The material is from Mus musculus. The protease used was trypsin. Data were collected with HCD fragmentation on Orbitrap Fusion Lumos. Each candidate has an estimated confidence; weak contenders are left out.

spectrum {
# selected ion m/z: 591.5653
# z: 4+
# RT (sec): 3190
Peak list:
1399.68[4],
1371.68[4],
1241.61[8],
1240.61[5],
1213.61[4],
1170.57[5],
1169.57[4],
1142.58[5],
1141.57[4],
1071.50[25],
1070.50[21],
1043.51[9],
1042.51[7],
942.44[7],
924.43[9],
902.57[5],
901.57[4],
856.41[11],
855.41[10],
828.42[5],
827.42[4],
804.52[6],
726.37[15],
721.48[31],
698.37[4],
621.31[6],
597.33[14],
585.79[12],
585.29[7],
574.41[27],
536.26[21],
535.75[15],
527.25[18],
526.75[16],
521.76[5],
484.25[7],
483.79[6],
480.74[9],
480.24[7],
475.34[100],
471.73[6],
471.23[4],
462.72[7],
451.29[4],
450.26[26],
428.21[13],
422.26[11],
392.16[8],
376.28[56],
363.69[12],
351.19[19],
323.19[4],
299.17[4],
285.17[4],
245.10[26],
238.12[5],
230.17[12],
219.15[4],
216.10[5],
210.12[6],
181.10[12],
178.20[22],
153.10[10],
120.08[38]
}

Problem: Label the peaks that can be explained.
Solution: 376.28 y1 +K[TMT6plex] | 475.34 y2 +V | 574.41 y3 +V | 721.48 y4 +F | 351.19 b3 +RGH | 450.26 b4 +V | 597.33 b5 +F | 299.17 b5(2+) | 726.37 b6 +E | 363.69 b6(2+) | 855.41 b7 +E | 428.21 b7(2+) | 942.44 b8 +S | 471.73 b8(2+) | 1070.50 b9 +Q | 535.75 b9(2+) | 1169.57 b10 +V | 585.29 b10(2+) | 1240.61 b11 +A | 804.52 y5-CH4SO | 901.57 y6-CH4SO | 924.43 b8-H2O | 462.72 b8-H2O(2+) | 526.75 b9-H2O(2+) | 323.19 a3 | 422.26 a4 | 698.37 a6 | 827.42 a7 | 1042.51 a9 | 1141.57 a10 | 216.10 internal SQ | 245.10 internal PM[Oxidation] | 392.16 internal PM[Oxidation]F | 120.08 F immonium | 230.17 tag ion | 527.25 b9-H2O(2+) 13C | 856.41 b7 13C | 1043.51 a9 13C | 1071.50 b9 13C | 1142.58 a10 13C | 1170.57 b10 13C

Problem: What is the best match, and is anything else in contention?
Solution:
* RGHVFEESQVAGTPM[Oxidation]FVVK[TMT6plex] [fairly high]

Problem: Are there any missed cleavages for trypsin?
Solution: After R1; 1 in total.

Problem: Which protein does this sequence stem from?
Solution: Elongation factor 2 (Eef2, P58252), residues 767 to 785.

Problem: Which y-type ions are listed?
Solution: y1, y2, y3 and y4.

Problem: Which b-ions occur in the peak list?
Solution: b3, b4, b5, b6, b7, b8, b9, b10 and b11.